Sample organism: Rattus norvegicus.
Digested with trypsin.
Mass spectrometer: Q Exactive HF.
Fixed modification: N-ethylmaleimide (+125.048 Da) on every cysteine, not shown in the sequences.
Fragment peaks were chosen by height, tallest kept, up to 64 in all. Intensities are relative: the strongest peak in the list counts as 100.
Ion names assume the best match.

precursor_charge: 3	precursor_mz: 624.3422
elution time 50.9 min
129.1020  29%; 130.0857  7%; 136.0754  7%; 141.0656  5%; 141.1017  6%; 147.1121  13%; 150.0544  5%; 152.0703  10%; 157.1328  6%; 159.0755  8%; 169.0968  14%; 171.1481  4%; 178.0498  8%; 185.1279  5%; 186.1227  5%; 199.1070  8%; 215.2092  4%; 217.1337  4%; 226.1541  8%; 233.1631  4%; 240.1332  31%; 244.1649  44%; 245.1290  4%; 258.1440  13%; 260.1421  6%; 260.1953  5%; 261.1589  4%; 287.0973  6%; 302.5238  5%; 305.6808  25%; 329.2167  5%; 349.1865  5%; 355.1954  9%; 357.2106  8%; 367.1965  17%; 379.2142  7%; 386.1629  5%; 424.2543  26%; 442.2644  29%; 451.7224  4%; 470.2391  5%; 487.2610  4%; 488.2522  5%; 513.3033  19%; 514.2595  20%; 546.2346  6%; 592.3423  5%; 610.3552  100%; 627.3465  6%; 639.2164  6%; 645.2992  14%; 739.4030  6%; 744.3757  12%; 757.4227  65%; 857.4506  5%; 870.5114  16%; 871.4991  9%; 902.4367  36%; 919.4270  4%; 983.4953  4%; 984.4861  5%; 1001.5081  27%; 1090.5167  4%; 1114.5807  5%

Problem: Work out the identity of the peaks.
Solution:
* 147.1121 = y1
* 244.1649 = y2
* 442.2644 = y4
* 513.3033 = y5
* 610.3552 = y6
* 305.6808 = y6^2+
* 757.4227 = y7
* 379.2142 = y7^2+
* 870.5114 = y8
* 159.0755 = b2
* 258.1440 = b3
* 357.2106 = b4
* 488.2522 = b5
* 902.4367 = b9
* 451.7224 = b9^2+
* 1001.5081 = b10
* 1114.5807 = b11
* 129.1020 = y1-18
* 130.0857 = y1-17
* 226.1541 = y2-18
* 424.2543 = y4-18
* 592.3423 = y6-18
* 141.0656 = b2-18
* 240.1332 = b3-18
* 470.2391 = b5-18
* 983.4953 = b10-18
* 984.4861 = b10-17
* 329.2167 = a4
* 141.1017 = int. PA-28
* 169.0968 = int. PA
* 199.1070 = int. PT
* 217.1337 = int. FP-28
* 233.1631 = int. IF-28
* 245.1290 = int. FP
* 260.1421 = int. MK
* 261.1589 = int. IF
* 287.0973 = int. DGN
* 367.1965 = int. PAPT
* 386.1629 = int. DGNV

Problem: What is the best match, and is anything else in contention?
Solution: GTVVMKDGNVIFPAPTPK [near certain, 99%]

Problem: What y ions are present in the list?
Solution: y1, y2, y4, y5, y6, y7 and y8.

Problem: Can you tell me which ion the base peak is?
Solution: What appears at m/z 610.3552 is y6, namely the last 6 residues (PAPTPK), charge 1+.

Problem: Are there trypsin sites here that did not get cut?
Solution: Count: 1. Location: after K6.